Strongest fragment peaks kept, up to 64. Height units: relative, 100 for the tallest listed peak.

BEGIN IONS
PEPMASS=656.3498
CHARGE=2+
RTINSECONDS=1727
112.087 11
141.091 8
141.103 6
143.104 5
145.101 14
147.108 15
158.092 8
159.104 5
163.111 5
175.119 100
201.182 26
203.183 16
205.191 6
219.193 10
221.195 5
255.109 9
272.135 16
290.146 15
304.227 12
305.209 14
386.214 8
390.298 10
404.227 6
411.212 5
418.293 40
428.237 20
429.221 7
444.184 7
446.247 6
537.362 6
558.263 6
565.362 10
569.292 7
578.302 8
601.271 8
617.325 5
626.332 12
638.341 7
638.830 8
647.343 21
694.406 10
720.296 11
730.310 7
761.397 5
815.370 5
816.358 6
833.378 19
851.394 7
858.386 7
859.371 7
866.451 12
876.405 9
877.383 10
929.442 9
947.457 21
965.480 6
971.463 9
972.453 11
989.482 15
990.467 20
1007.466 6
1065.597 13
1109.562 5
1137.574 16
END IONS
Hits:
1) [iTRAQ8plex]-LFEGDRDR [0.99]
Precursor error: -2.7 ppm
Share of listed intensity explained: 49%
Bond coverage: 6 of 7
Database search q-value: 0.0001
Precursor neutral mass: 1310.685 Da
Order not shown by the fragments: G4-D5
Peaks accounted for: 112.087 R-NH3 immonium | 158.092 y(1)-NH3 | 175.119 y(1) | 272.135 y(2)-H2O | 290.146 y(2) | 305.209 intact tag | 390.298 a(1) | 418.293 b(1) | 428.237 y(3)-H2O | 429.221 y(3)-NH3 | 444.184 int(GDRD) | 446.247 y(3) | 537.362 a(2) | 565.362 b(2) | 569.292 b(7)^2 | 601.271 y(5)-NH3 | 647.343 precursor-H2O^2 | 694.406 b(3) | 730.310 y(6)-NH3 | 866.451 b(5) | 876.405 y(7)-H2O | 877.383 y(7)-NH3 | 1137.574 b(7)

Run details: The biological source of the sample is Capra hircus. Sample details: strain: Anhui white goat; material: ovary; itraq mix: prepubertal and pubertal ovaries. Protease used: trypsin. The experiment used Q Exactive HF as its mass spectrometer.